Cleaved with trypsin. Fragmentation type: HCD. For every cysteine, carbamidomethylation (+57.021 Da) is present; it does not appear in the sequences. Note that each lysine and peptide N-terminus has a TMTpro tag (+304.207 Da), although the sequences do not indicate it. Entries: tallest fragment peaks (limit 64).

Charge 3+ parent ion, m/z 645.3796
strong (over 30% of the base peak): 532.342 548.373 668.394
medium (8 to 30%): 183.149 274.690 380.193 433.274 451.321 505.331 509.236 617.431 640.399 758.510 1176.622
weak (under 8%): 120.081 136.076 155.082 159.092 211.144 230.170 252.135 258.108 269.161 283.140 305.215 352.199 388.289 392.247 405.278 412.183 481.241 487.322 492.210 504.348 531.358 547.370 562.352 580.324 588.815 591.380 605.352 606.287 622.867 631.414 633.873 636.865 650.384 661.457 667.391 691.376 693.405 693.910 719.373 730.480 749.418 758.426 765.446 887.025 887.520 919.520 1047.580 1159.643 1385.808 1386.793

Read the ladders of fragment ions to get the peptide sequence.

The precursor appears at m/z 645.3796 with charge 3+; its neutral mass is 1933.117 Da.

y series | from C-terminus | start H2O + H+ (19.018):
y1 451.321: +432.303 = K(+304.21)
y2 548.373: +97.052 = P
y3 661.457: +113.084 = L/I
y4 758.510: +97.053 = P
From the end of the y ladder to the whole peptide (MH+): 1175.61 = an unassigned stretch

b ions in order from the N-terminus, measured from a proton (1.007):
b1 392.247: +391.240 = S with the terminal +304.21
b2 505.331: +113.084 = L/I
b3 668.394: +163.063 = Y
b4 765.446: +97.052 = P
b6 919.520: +154.074 = possibly G + P
b7 1047.580: +128.060 = Q
b8 1176.622: +129.042 = E

Reading, N- to C-terminus: SLYP[154.074 Da]QEPLPK (unresolved stretches are given as masses). Each L may be isoleucine.

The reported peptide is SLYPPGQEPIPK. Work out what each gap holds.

154.074 Da is PG, whose residues add up to 154.074.
Peptide mass: 1933.117 Da (calculated).

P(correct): 0.99
Annotated peaks:
- 136.076: immonium Y
- 155.082: PG internal
- 183.149: PI-CO internal
- 211.144: PI internal
- 252.135: PPG internal
- 258.108: QE internal
- 274.690: y(2)(2+)
- 283.140: PGQ internal
- 305.215: whole tag
- 380.193: PPGQ internal
- 392.247: b(1)
- 412.183: PGQE internal
- 451.321: y(1)
- 487.322: b(2)-H2O
- 505.331: b(2)
- 509.236: PPGQE internal
- 548.373: y(2)
- 606.287: PPGQEP internal
- 633.873: y(9)(2+)
- 640.399: a(3)
- 650.384: b(3)-H2O
- 661.457: y(3)
- 668.394: b(3)
- 758.510: y(4)
- 765.446: b(4)
- 919.520: b(6)
- 1047.580: b(7)
- 1176.622: b(8)